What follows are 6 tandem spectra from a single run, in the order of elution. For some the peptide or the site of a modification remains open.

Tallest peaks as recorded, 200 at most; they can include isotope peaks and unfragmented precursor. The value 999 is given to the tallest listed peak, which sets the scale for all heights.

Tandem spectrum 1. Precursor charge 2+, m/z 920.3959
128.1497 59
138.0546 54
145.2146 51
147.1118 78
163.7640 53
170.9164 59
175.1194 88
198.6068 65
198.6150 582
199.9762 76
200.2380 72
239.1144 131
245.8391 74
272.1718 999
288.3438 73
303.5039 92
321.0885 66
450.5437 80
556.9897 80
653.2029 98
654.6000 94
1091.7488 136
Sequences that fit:
1. THNNDDDDVQGNKDPR, 60%
Fragment matches:
| m/z | ion |
|---|---|
| 272.1718 | y2 |
| 239.1144 | b2 |
| 175.1194 | y1 |

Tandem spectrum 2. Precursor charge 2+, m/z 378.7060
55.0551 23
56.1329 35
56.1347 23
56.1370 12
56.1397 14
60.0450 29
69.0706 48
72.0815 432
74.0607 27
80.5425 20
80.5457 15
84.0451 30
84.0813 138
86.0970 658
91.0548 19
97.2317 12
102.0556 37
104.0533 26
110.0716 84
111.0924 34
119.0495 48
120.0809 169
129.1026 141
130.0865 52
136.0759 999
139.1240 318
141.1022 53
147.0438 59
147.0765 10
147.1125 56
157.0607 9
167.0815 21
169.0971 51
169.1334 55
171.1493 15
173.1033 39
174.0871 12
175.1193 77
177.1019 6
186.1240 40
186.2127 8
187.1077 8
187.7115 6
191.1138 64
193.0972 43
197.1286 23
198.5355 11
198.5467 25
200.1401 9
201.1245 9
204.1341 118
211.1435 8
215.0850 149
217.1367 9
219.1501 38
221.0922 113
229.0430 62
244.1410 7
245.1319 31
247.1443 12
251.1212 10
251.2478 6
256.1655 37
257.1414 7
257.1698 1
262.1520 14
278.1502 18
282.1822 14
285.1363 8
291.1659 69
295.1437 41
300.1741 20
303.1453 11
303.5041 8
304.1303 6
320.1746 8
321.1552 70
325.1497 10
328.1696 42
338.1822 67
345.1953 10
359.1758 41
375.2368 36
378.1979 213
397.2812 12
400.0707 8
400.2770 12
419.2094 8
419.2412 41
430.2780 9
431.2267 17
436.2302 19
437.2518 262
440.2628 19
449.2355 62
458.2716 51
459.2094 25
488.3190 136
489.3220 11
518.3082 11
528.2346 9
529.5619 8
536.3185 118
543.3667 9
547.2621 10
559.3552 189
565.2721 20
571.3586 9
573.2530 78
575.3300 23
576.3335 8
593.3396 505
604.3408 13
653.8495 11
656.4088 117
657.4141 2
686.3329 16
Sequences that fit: unidentified

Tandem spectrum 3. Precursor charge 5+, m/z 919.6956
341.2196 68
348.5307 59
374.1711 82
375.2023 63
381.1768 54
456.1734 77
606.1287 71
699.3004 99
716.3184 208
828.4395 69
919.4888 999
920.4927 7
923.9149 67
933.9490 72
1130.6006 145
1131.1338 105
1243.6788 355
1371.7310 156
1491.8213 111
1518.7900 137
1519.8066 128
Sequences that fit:
1. VIQSTRPNAYLQFPAAYWIDPQNIQAQLVRLGTARPIDNR, 60%
Fragment matches:
| m/z | ion |
|---|---|
| 1243.6788 | b11 |
| 1371.7310 | b12 |
| 1130.6006 | b10 |
| 1518.7900 | b13 |
| 341.2196 | b3 |

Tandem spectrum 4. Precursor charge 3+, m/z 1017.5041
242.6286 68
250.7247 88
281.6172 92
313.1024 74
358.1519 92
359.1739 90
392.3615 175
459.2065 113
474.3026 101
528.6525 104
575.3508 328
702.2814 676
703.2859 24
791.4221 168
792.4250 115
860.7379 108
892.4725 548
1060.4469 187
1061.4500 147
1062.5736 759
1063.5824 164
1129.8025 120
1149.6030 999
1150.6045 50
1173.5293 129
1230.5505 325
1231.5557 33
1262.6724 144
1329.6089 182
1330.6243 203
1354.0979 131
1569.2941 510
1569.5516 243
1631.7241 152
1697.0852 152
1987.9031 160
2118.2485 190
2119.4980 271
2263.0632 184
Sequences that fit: no reliable match

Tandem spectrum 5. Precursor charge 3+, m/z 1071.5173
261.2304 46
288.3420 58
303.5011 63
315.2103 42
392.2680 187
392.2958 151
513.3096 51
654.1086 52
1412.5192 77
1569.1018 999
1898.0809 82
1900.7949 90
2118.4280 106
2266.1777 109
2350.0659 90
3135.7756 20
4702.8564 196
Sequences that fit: unassigned

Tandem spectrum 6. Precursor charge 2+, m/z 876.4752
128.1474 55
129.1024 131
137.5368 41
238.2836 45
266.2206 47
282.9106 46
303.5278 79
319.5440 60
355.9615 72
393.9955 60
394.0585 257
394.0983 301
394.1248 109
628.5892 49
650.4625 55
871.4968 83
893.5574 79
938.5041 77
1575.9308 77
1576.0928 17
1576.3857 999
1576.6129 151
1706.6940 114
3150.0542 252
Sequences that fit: no confident match

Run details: The sample is from Schistosoma mansoni. Sample conditions: material: esophageal fragment; time: adult, 45 days after mouse infection. The digesting enzyme was trypsin.